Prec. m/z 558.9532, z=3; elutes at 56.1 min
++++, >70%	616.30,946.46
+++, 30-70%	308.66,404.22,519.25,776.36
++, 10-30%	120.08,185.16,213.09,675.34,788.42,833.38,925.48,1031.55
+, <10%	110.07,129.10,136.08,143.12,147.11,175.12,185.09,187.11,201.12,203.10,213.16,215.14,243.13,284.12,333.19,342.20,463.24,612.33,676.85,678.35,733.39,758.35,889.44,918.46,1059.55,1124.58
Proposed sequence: FDREIDIGIPDATGR
Assignment confidence: firm, 99%
Could also be: nothing close
Modified residues: none
Calculated monoisotopic mass: 1673.8373 Da
Explained intensity: 76%
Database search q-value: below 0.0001
Precursor neutral mass: 1673.838 Da
Stretches of unproven order: F1-D6, T13-G14
Peak annotations:
y1 175.12
y3 333.19
y4 404.22
y5 519.25
y6 616.30
y6 2+ 308.66
b6 776.36
b7 889.44
b8 946.46
b9 1059.55
b6-H2O 758.35
a8 918.46
a9 1031.55
internal PD-CO 185.09
internal PD 213.09
internal EI-CO 215.14
internal EI 243.13
internal PDA 284.12
internal IDI 342.20
immonium F 120.08

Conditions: Origin (species): Drosophila melanogaster. The protease used was trypsin. Instrument = Q Exactive; fragmentation = HCD.